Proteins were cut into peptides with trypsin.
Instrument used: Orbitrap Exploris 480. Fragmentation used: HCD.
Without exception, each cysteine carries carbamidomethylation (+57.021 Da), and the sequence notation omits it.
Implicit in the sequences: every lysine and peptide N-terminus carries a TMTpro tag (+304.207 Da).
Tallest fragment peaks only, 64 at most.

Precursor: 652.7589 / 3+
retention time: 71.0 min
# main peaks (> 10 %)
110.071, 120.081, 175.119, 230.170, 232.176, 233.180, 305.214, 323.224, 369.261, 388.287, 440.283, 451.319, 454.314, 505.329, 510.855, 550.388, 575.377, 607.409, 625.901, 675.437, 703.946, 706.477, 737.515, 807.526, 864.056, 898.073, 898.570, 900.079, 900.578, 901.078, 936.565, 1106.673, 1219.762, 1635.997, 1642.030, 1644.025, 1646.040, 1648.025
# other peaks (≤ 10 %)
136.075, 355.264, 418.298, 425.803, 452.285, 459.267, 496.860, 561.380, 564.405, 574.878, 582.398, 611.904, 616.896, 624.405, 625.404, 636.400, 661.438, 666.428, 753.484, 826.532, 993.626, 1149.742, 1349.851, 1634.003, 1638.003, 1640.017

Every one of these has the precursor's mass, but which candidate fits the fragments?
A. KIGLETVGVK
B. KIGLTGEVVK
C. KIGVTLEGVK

A, i.e. KIGLETVGVK.

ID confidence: 0.99
Peaks accounted for: 305.214 tag ion; 369.261 b1++; 425.803 b2++; 451.319 y1; 454.314 b3++; 510.855 b4++; 550.388 y2; 575.377 b5++; 607.409 y3; 616.896 b6-H2O++; 625.901 b6++; 666.428 b7-H2O++; 675.437 b7++; 703.946 b8++; 706.477 y4; 737.515 b1; 753.484 b9++; 807.526 y5; 936.565 y6; 1106.673 y8; 1149.742 b5; 1219.762 y9; 1349.851 b7